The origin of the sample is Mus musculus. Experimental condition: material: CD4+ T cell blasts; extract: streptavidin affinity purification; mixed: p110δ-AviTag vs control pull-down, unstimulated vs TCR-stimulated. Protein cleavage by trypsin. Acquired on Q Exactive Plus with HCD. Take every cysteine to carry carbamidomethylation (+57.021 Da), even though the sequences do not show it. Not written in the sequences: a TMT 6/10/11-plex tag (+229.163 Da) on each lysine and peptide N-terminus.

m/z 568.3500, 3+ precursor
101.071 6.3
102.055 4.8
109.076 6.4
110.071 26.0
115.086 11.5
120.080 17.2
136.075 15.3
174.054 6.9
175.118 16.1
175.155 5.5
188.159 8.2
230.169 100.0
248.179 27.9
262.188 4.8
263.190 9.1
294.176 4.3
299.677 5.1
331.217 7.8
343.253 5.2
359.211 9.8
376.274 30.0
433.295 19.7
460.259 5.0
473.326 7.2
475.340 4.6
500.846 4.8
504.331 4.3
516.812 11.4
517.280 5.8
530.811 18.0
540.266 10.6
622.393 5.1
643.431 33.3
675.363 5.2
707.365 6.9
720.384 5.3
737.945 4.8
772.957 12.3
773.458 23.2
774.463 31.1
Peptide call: ETGWKPLGK (confidence 99%)
Mods: only the fixed ones; Chemical formula: C71[13C]12H134N15[15N]3O19; Calculated mass: 1702.0386 Da; Error: -6.1 ppm; Bond coverage: 7 of 8; Source protein: Histone acetyltransferase KAT2A (Kat2a, Q9JHD2); Residues: 706-714; Taxon: Mus musculus; Measured neutral mass: 1702.028 Da
Peaks accounted for:
intact tag 230.169
y4 643.431
y1 376.274
y2 433.295
b5^2+ 530.811
b1 359.211
a1 331.217
b3 517.280
y7^2+ 622.393
b2 460.259
y5^2+ 500.846
imm E 102.055